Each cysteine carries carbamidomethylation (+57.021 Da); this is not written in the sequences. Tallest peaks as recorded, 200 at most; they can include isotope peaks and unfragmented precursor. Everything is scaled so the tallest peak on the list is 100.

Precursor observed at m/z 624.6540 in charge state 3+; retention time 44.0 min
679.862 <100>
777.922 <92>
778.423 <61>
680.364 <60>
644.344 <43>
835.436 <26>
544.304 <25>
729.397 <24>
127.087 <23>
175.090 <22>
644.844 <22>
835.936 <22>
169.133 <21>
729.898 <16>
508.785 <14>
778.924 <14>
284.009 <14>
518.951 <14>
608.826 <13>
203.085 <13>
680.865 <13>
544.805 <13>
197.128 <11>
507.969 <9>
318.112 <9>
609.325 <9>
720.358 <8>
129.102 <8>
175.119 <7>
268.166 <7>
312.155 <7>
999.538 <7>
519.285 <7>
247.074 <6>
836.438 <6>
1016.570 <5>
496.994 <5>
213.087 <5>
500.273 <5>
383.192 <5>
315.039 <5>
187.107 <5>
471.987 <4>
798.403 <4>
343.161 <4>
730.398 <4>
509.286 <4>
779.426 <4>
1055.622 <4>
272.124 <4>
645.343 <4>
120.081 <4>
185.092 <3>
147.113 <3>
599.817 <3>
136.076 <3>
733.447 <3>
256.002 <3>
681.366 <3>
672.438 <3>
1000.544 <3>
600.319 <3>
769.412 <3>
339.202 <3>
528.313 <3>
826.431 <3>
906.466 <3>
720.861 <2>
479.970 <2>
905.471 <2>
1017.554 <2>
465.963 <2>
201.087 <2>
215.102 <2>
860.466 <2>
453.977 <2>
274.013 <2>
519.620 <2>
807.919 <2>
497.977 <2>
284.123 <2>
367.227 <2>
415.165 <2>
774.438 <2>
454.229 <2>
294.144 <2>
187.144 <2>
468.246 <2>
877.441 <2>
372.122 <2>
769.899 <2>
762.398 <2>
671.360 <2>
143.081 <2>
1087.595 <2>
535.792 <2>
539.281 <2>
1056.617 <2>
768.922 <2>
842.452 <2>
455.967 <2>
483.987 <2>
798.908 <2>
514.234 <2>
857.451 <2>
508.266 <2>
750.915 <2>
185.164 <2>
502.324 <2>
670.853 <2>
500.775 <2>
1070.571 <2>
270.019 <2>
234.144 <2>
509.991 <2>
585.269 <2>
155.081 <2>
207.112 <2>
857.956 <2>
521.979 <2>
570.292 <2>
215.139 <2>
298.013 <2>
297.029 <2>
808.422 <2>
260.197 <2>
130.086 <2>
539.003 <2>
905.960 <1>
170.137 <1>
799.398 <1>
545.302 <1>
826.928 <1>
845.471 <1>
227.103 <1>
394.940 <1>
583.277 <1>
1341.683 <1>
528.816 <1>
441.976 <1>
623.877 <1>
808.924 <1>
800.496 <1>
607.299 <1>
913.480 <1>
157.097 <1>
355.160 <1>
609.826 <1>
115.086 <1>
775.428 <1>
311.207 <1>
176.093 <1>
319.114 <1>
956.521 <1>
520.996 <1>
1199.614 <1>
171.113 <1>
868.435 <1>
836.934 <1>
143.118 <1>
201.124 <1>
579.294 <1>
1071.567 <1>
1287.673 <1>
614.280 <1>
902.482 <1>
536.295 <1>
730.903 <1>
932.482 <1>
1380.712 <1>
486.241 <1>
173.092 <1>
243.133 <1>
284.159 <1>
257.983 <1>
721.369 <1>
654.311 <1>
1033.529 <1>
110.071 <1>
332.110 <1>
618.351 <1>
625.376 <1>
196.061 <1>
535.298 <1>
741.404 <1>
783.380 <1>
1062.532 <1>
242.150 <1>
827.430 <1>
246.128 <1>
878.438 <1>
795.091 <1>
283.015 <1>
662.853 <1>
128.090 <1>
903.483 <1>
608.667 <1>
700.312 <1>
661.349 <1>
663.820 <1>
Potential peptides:
- AMDPVAAEAPGEAFLARR: almost certain, 99%
Precursor error: +2.2 ppm; Matched intensity: 81%; Source protein: Serine/threonine-protein kinase 35 (STK35, Q8TDR2); Residues: 172-189; Organism: Homo sapiens; Neutral mass: 1870.940 Da
Peak labels:
679.86 y13^2+
777.92 y15^2+
778.42 y15^2+ iso1
680.36 y13^2+ iso1
644.34 y12^2+
835.44 y16^2+
544.30 y10^2+
729.40 y14^2+
127.09 int(PG-CO)
175.09 a2
644.84 y12^2+ iso1
835.94 y16^2+ iso1
169.13 int(PV-CO)
729.90 y14^2+ iso1
508.79 y9^2+
778.92 y15^2+ iso2
518.95 y15^3+
608.83 y11^2+
203.09 b2
680.87 y13^2+ iso2
544.81 y10^2+ iso1
197.13 int(PV)
318.11 b3
609.33 y11^2+ iso1
175.12 y1
268.17 int(PVA)
312.16 int(DPV)
999.54 y9-NH3
519.29 y15^3+ iso1
247.07 int(MD)
836.44 y16^2+ iso2
1016.57 y9
213.09 int(DP)
500.27 y9-NH3^2+
383.19 int(DPVA)
343.16 int(AAEA)
730.40 y14^2+ iso2
509.29 y9^2+ iso1
779.43 y15^2+ iso3
272.12 int(AAE)
645.34 y12^2+ iso2
120.08 immonium F
185.09 int(DP-CO)
599.82 y11-H2O^2+
733.45 y6
681.37 y13^2+ iso3
1000.54 y9-NH3 iso1
600.32 y11-H2O^2+ iso1
769.41 y15-NH3^2+
339.20 int(PVAA)
826.43 y16-H2O^2+
201.09 int(AE)
519.62 y15^3+ iso2
284.12 int(PGE)
367.23 y6^2+
415.17 b4
468.25 int(PVAAE)
671.36 y13-H2O^2+ iso1
143.08 int(AA)
1087.60 y10
535.79 y10-NH3^2+
539.28 int(PVAAEA)
768.92 y15-H2O^2+
514.23 b5
670.85 y13-H2O^2+
500.78 y9-NH3^2+ iso1
1070.57 y10-NH3
585.27 b6
155.08 int(PG)
170.14 int(PV-CO) iso1
545.30 y10^2+ iso2
826.93 y16-H2O^2+ iso1
1341.68 y13-NH3
355.16 int(EAPG)
609.83 y11^2+ iso2
115.09 int(AA-CO)
176.09 a2 iso1
319.11 b3 iso1
1199.61 y11-NH3
171.11 int(VA)
836.93 y16^2+ iso3
143.12 int(VA-CO)
1071.57 y10-NH3 iso1
1287.67 y12
902.48 y8-NH3
536.30 y10-NH3^2+ iso1
730.90 y14^2+ iso3
486.24 a5
173.09 int(AE-CO)
535.30 y10-H2O^2+
242.15 int(VAA)
827.43 y16-H2O^2+ iso2
128.09 int(PG-CO) iso1
903.48 y8-NH3 iso1

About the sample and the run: The analysed material came from Homo sapiens. The digesting enzyme was trypsin. Fragmented by HCD.